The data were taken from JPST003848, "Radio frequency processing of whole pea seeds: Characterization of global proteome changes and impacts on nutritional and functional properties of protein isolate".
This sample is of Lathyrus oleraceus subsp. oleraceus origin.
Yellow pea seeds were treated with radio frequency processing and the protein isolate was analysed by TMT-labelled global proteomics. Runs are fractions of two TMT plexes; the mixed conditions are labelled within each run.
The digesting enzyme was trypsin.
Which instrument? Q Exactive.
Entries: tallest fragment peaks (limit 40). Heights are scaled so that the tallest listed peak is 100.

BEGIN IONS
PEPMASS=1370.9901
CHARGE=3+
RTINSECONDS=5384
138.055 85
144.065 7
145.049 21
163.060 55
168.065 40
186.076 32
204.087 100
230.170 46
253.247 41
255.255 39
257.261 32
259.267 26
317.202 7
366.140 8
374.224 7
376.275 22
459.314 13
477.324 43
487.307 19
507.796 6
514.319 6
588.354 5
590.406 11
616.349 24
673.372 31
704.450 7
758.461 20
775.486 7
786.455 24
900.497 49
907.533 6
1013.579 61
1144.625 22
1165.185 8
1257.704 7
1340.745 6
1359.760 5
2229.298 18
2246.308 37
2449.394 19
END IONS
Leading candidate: (tmt)-SGLEGLNLMLTLAN(HexNAc2Hex9)ITK(tmt) [good]
Modified residues: a TMT 6/10/11-plex tag on the N-terminus, an N-glycan of composition HexNAc2Hex9 on N14 and a TMT 6/10/11-plex tag on K17
Theoretical neutral mass: 4109.9463 Da
Precursor mass error: +0.5 ppm
Bonds covered: 15 of 16
Protein match: p54 protein (p54, O49927)
Taxon: Pisum sativum
Precursor neutral mass: 4109.948 Da
Residues whose order the peaks leave open: T11-L12
Peaks accounted for: ox HexNAc at 204.09; ox HexNAc fragment at 138.06; b8 at 1013.58; b7 at 900.50; tag ion at 230.17; y2 at 477.32; ox HexNAc-2H2O at 168.07; Y0 at 2246.31; ox HexNAc-H2O at 186.08; b5 at 673.37; b4 at 616.35; b6 at 786.46; b9 at 1144.63; y1 at 376.28; y5-NH3 at 758.46; b3 at 487.31; Y1 at 2449.39; a3 at 459.31; y3 at 590.41; ox HexHexNAc at 366.14; y4 at 704.45; b1 at 317.20; y5 at 775.49; b2 at 374.22; b10 at 1257.70; ox HexNAc fragment at 144.07; b11-H2O at 1340.75; a4 at 588.35